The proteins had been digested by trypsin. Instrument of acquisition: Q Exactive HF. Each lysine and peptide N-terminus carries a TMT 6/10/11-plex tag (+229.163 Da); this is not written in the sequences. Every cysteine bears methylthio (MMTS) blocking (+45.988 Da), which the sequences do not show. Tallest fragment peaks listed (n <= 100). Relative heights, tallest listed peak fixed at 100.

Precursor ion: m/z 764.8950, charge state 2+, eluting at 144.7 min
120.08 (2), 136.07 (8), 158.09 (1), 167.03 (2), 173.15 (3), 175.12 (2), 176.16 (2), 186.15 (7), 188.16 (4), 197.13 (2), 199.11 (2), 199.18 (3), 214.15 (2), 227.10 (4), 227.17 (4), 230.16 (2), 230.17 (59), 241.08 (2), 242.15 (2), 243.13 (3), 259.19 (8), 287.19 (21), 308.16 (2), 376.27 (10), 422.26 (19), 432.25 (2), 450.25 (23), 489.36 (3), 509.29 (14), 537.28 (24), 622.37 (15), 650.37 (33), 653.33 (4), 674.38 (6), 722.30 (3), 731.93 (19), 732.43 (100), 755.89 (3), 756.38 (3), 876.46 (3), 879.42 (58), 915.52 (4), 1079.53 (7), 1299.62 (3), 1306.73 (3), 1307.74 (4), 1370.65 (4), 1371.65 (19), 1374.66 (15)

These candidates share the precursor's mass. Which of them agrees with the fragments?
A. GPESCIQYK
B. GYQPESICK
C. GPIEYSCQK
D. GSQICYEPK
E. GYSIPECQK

The peptide is GYSIPECQK (E).

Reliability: high, 99%
Peaks accounted for:
376.27	y1
653.33	y3
879.42	y5
1079.53	y7
287.19	b1
450.25	b2
537.28	b3
650.37	b4
876.46	b6
259.19	a1
422.26	a2
509.29	a3
622.37	a4
755.89	prec-H2O^2
756.38	prec-NH3^2
199.11	PE-CO internal
227.10	PE internal
136.07	imm Y
230.17	intact tag